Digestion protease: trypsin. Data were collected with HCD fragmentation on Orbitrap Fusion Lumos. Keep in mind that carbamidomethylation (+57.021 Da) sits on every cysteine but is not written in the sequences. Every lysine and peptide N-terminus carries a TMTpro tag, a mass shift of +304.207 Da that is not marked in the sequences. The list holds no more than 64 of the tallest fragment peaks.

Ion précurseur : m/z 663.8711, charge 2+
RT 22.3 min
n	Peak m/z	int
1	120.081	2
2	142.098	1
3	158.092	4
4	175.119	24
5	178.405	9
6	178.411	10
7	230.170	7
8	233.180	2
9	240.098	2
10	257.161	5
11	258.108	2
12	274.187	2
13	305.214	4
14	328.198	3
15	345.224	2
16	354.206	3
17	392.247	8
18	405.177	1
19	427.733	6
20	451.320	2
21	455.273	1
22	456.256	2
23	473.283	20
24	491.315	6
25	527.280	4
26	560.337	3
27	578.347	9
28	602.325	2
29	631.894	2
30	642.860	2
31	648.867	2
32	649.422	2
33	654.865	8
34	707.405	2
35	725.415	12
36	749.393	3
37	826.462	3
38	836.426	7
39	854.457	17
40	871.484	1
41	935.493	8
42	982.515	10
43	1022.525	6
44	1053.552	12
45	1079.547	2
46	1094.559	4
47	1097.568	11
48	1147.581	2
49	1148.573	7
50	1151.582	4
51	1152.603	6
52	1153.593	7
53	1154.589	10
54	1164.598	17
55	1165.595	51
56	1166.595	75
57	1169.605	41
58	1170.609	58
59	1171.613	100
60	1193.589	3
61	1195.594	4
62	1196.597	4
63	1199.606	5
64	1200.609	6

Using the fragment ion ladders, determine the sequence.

The precursor ion (m/z 663.8711, charge 2+) has a neutral mass of 1325.728 Da.

Reading the y ions from the C-terminus, with water plus a proton (19.018) as the start:
y1 175.119: +156.101 = R
y2 274.187: +99.068 = V
y3 345.224: +71.037 = A
y4 473.283: +128.059 = Q
y5 602.325: +129.042 = E
y6 749.393: +147.068 = F
y7 836.426: +87.033 = S
y8 935.493: +99.067 = V
What remains between the final y ion and the whole peptide (MH+)? 391.24 = S with the terminal +304.21

The b series is read from the N-terminus and starts from a proton (1.007):
b1 392.247: +391.240 = S with the terminal +304.21
b2 491.315: +99.068 = V
b3 578.347: +87.032 = S
b4 725.415: +147.068 = F
b5 854.457: +129.042 = E
b6 982.515: +128.058 = Q
b7 1053.552: +71.037 = A
Beyond the last b ion, up to the whole peptide (MH+, less water): 255.17 = a gap that fits R + V (order open)

The matched peptide reads SVSFEQAVR and has a calculated mass of 1325.726 Da.

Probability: 99%
Marked peaks: 175.119 (y1); 274.187 (y2); 345.224 (y3); 473.283 (y4); 602.325 (y5); 749.393 (y6); 836.426 (y7); 935.493 (y8); 392.247 (b1); 491.315 (b2); 578.347 (b3); 725.415 (b4); 854.457 (b5); 982.515 (b6); 1053.552 (b7); 158.092 (y1-NH3); 257.161 (y2-NH3); 328.198 (y3-NH3); 455.273 (y4-H2O); 456.256 (y4-NH3); 560.337 (b3-H2O); 707.405 (b4-H2O); 826.462 (a5); 654.865 (prec-H2O 2+); 405.177 (FEQ internal); 120.081 (imm. F); 305.214 (whole tag)